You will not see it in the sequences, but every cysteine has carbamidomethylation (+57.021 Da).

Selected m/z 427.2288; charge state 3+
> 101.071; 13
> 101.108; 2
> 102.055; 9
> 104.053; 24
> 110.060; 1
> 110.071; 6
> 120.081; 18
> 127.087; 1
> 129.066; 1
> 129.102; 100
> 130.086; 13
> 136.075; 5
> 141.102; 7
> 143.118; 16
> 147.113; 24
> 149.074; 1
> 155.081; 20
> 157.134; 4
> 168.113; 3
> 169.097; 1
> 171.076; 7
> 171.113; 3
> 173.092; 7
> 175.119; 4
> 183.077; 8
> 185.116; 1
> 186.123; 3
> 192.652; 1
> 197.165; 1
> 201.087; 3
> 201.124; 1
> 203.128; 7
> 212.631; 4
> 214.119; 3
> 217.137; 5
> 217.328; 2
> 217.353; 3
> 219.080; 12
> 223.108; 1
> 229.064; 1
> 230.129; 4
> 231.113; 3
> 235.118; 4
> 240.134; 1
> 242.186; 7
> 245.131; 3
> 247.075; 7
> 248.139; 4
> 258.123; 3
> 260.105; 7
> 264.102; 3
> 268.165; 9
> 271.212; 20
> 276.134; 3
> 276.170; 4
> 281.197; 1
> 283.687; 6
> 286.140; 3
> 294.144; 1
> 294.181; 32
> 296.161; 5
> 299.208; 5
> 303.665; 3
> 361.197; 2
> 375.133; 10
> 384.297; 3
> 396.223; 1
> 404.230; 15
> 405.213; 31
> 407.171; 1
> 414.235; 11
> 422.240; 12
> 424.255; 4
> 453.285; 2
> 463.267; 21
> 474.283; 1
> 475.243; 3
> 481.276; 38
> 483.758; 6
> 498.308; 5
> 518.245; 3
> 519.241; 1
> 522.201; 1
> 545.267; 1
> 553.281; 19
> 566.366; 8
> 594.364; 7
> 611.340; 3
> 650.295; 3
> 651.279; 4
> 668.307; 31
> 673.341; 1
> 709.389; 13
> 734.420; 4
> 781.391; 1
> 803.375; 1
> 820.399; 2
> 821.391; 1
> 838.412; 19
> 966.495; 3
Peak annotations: 129.102 is y1-H2O | 481.276 is b5-H2O | 294.181 is y2 | 405.213 is y3-NH3 | 668.307 is y5 | 104.053 is immonium M | 147.113 is y1 | 553.281 is y4 | 838.412 is y7 | 120.081 is immonium F | 143.118 is int(GI-CO) | 404.230 is y3-H2O | 130.086 is y1-NH3 | 709.389 is b7-H2O | 101.071 is immonium Q | 422.240 is y3 | 219.080 is int(DM-CO) | 414.235 is int(KGID) | 375.133 is int(DMQ) | 102.055 is a1 | 183.077 is b2-H2O | 260.105 is int(MQ) | 173.092 is a2 | 242.186 is int(IK) | 594.364 is b6-H2O | 247.075 is int(DM) | 483.758 is y8++ | 296.161 is b3-H2O | 299.208 is int(IKG) | 651.279 is y5-NH3 | 276.170 is y2-H2O | 212.631 is b4-H2O++ | 248.139 is int(QF-CO) | 424.255 is b4-H2O | 650.295 is y5-H2O | 286.140 is int(GID) | 171.113 is int(GI) | 186.123 is int(KG) | 475.243 is y8-NH3++ | 276.134 is int(QF) | 201.087 is b2 | 820.399 is y7-H2O | 101.108 is immonium K | 781.391 is y6 | 522.201 is int(DMQF) | 821.391 is y7-NH3
Ranked matches:
  EAIKGIDMQFK (0.99)
Mods: none
Chemical formula: C57H94N14O17S
Theoretical neutral mass: 1278.6642 Da
Mass error: +0.3 ppm
Matched intensity: 73%
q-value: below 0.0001
Source protein: Phosphate import ATP-binding protein PstB 2 (pstB2, Q8DU23)
Residues the ladder does not order: E1-A2

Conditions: The material is from Streptococcus mutans serotype C. The sample: material: cytoplasmic membrane; medium: Terleckyj defined medium; genotype: wild type. Protease: trypsin. Data acquired on Q Exactive HF.